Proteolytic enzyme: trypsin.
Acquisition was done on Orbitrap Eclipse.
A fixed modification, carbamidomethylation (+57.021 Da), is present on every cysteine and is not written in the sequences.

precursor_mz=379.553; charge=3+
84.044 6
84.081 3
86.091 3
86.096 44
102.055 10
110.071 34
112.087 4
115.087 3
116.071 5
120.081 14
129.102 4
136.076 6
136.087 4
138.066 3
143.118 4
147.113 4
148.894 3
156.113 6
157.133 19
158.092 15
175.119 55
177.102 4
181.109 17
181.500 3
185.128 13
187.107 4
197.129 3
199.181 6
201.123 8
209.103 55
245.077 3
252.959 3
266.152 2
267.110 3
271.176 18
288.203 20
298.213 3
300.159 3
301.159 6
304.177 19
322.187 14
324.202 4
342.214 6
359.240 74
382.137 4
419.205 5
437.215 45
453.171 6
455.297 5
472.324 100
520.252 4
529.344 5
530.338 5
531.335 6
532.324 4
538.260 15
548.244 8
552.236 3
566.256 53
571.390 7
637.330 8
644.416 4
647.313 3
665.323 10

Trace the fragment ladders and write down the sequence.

The precursor at m/z 379.553 with charge 3+ has a neutral mass of 1135.637 Da.

Starting from water plus a proton (19.018), the y series reads from the C-terminus:
y1 175.119: +156.101 = R
y2 288.203: +113.084 = L/I
y3 359.240: +71.037 = A
y4 472.324: +113.084 = L/I
y5 571.390: +99.066 = V
MH+ exceeds the last y ion by 565.25, corresponding to a gap, left open

b fragments, read from the N-terminus, starting with one proton (1.007):
b2 209.103: +208.096 = possibly A + H (order not shown)
b3 322.187: +113.084 = L/I
b4 437.215: +115.028 = D
b5 566.256: +129.041 = E
b6 665.323: +99.067 = V

So far the sequence reads [208.096 Da]LDEVLALR, with masses in place of the unread parts. Mass does not tell L from I, so L stands for either.

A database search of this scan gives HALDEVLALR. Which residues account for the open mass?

HA weighs 208.096, for the gap of 208.096.
The whole peptide comes to 1135.635 Da, against 1135.637 measured.

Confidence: high, 99%
Identified fragments: 175.119 y1; 288.203 y2; 359.240 y3; 472.324 y4; 571.390 y5; 209.103 b2; 322.187 b3; 437.215 b4; 566.256 b5; 665.323 b6; 158.092 y1-17; 271.176 y2-17; 342.214 y3-17; 455.297 y4-17; 304.177 b3-18; 419.205 b4-18; 548.244 b5-18; 647.313 b6-18; 181.109 a2; 538.260 a5; 637.330 a6; 157.133 internal AL-28; 185.128 internal AL; 245.077 internal DE; 298.213 internal LAL; 84.044 Imm-E-18; 86.096 Imm-L/I; 102.055 Imm-E; 110.071 Imm-H; 112.087 Imm-R-17